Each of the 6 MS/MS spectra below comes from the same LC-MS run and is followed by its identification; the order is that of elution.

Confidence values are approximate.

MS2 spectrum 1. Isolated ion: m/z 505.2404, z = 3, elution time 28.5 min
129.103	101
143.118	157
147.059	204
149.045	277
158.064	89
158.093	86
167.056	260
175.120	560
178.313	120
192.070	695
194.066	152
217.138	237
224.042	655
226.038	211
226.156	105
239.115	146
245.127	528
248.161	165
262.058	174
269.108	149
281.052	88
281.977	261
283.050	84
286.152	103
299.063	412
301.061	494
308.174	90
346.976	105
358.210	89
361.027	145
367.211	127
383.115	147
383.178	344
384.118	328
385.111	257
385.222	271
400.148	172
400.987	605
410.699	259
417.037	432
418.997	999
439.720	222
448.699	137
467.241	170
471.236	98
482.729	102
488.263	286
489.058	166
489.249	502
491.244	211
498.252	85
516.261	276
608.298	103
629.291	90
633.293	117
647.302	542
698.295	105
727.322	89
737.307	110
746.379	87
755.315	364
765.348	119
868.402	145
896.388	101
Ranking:
1. GIHTC[Propionamide]NGLMMHTK - 85%
Mods: propionamide on C5; Formula: C62H104N20O18S3; Calculated mass: 1512.7000 Da; Backbone bonds with an ion: 5 of 12
What each peak is: 248.161 is y2 | 385.222 is y3 | 516.261 is y4 | 647.302 is y5 | 308.174 is b3 | 129.103 is y1-H2O | 367.211 is y3-H2O | 498.252 is y4-H2O | 629.291 is y5-H2O | 737.307 is b7-NH3 | 143.118 is a2

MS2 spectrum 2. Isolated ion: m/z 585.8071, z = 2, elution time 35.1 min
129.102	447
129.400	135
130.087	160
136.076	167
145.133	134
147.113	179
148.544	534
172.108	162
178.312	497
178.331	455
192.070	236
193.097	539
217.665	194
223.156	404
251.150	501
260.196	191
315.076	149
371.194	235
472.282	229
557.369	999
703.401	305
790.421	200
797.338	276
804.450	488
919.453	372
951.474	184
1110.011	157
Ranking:
1. HLEAGC[Propionamide]DLLK with an M+1 precursor - 99%
Mods: propionamide on C6; Formula: C50H84N14O16S; Calculated mass: 1168.5910 Da; Backbone bonds with an ion: 4 of 9
What each peak is: 147.113 is y1 | 260.196 is y2 | 790.421 is y7 | 919.453 is y8 | 251.150 is b2 | 129.102 is y1-H2O | 130.087 is y1-NH3 | 223.156 is a2 | 371.194 is LEAG internal

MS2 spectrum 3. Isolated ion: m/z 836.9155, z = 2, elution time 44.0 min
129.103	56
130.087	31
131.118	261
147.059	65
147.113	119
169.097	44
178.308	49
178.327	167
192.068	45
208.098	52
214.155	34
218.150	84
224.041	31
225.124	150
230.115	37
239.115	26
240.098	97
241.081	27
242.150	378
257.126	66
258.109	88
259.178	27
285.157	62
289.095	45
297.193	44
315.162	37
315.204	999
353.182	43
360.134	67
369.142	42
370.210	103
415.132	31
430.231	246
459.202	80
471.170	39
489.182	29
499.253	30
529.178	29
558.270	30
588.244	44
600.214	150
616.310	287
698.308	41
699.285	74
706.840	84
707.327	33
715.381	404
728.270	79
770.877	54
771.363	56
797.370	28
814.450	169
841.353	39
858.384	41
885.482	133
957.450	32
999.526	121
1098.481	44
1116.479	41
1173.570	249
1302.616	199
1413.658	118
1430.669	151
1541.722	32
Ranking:
1. LQQEC[Propionamide]NAVVWDPAK with an M+1 precursor - 99%
Mods: propionamide on C5; Formula: C73H114N20O23S; Calculated mass: 1670.8086 Da; Backbone bonds with an ion: 12 of 13
What each peak is: 147.113 is y1 | 218.150 is y2 | 315.204 is y3 | 430.231 is y4 | 616.310 is y5 | 715.381 is y6 | 814.450 is y7 | 885.482 is y8 | 999.526 is y9 | 1173.570 is y10 | 1302.616 is y11 | 1430.669 is y12 | 242.150 is b2 | 370.210 is b3 | 499.253 is b4 | 858.384 is b7 | 957.450 is b8 | 129.103 is y1-H2O | 130.087 is y1-NH3 | 297.193 is y3-H2O | 1413.658 is y12-NH3 | 706.840 is y12-H2O++ | 707.327 is y12-NH3++ | 1541.722 is y13-NH3 | 771.363 is y13-NH3++ | 225.124 is b2-NH3 | 353.182 is b3-NH3 | 841.353 is b7-NH3 | 214.155 is a2 | 169.097 is PA internal | 230.115 is QE-CO internal | 240.098 is QE-H2O internal | 257.126 is QQ internal | 258.109 is QE internal | 285.157 is NAV internal | 289.095 is C[Propionamide]N internal | 360.134 is C[Propionamide]NA internal | 459.202 is C[Propionamide]NAV internal

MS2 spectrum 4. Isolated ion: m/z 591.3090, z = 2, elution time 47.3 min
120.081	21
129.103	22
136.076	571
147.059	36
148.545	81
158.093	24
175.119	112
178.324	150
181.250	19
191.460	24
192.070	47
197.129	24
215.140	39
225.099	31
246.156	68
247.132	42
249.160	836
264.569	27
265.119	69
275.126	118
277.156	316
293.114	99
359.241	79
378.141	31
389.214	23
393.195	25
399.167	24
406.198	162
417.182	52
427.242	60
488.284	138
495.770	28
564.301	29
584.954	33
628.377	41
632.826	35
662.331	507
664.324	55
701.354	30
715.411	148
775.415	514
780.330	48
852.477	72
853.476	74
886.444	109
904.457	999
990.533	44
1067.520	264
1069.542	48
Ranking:
1. LYELC[Propionamide]EIAR with an M+1 precursor - 99%
Mods: propionamide on C5; Formula: C52H85N13O16S; Calculated mass: 1179.5958 Da; Backbone bonds with an ion: 8 of 8
What each peak is: 175.119 is y1 | 246.156 is y2 | 359.241 is y3 | 488.284 is y4 | 662.331 is y5 | 775.415 is y6 | 904.457 is y7 | 1067.520 is y8 | 277.156 is b2 | 406.198 is b3 | 158.093 is y1-NH3 | 886.444 is y7-H2O | 249.160 is a2 | 265.119 is YE-CO internal | 293.114 is YE internal | 417.182 is ELC[Propionamide] internal | 136.076 is Imm-Y

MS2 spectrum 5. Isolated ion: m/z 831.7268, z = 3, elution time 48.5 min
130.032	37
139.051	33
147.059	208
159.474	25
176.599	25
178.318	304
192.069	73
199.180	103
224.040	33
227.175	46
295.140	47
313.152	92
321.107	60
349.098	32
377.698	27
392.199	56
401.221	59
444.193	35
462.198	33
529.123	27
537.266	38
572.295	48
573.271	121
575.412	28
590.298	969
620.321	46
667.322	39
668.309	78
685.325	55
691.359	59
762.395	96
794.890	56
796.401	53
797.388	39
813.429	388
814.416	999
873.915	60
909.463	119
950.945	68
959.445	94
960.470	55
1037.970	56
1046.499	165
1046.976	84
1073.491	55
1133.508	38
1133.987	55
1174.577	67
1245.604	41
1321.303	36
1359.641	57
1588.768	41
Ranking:
1. ILC[Propionamide]C[Propionamide]GNGTSAANAQHFAASMINR with an M+1 precursor - 85%
2. ILC[Propionamide]C[Propionamide]GN[Deamidated]GTSAANAQHFAASMINR - 15%
The extra dalton could be deamidation or an isotope peak.
Mods: propionamide on C3 and propionamide on C4; Formula: C102H166N34O33S3; Calculated mass: 2491.1519 Da; Backbone bonds with an ion: 13 of 22
What each peak is (first sequence): 620.321 is y5 | 691.359 is y6 | 762.395 is y7 | 909.463 is y8 | 1046.499 is y9 | 1174.577 is y10 | 1245.604 is y11 | 1359.641 is y12 | 1588.768 is y15 | 794.890 is y15++ | 873.915 is y17++ | 959.445 is y19++ | 227.175 is b2 | 401.221 is b3 | 1133.508 is b11 | 950.945 is y19-NH3++ | 1037.970 is y20-NH3++ | 199.180 is a2

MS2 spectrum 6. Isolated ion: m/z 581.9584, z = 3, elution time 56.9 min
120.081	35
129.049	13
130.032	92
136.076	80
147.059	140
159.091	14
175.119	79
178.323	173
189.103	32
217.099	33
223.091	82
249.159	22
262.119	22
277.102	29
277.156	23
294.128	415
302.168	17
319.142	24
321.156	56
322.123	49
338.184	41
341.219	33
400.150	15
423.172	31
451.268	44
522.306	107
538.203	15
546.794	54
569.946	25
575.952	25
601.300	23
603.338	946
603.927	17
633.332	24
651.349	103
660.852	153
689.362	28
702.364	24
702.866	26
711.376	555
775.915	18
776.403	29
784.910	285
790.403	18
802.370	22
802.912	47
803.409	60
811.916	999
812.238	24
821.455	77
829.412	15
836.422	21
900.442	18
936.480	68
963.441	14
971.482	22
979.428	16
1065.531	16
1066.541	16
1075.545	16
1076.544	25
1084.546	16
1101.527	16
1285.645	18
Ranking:
1. C[Propionamide]FTDIRDGIEALYR with an M+1 precursor - 99%
Mods: propionamide on C1; Formula: C76H119N21O24S; Calculated mass: 1741.8458 Da; Backbone bonds with an ion: 13 of 13
What each peak is: 175.119 is y1 | 338.184 is y2 | 451.268 is y3 | 522.306 is y4 | 651.349 is y5 | 821.455 is y7 | 936.480 is y8 | 546.794 is y9++ | 603.338 is y10++ | 660.852 is y11++ | 711.376 is y12++ | 784.910 is y13++ | 322.123 is b2 | 423.172 is b3 | 538.203 is b4 | 979.428 is b8 | 321.156 is y2-NH3 | 633.332 is y5-H2O | 702.364 is y12-H2O++ | 702.866 is y12-NH3++ | 776.403 is y13-NH3++ | 147.059 is a1 | 294.128 is a2 | 575.952 is prec-NH3+++ | 249.159 is LY-CO internal | 277.156 is LY internal | 120.081 is Imm-F | 136.076 is Imm-Y

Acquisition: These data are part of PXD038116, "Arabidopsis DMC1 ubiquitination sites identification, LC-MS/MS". In vitro ubiquitinated recombinant DMC1 reduced with DTT, alkylated with acrylamide, FASP trypsin digestion; nanoLC (EASY-nLC 1200, C18) on Orbitrap Fusion Lumos, data-dependent HCD MS/MS. Conditions of this sample: organism: Arabidopsis thaliana; material: recombinant DMC1 protein purified from Escherichia coli; treatment: in vitro ubiquitination assay. Cleaved with trypsin. Instrument used: Orbitrap Fusion Lumos.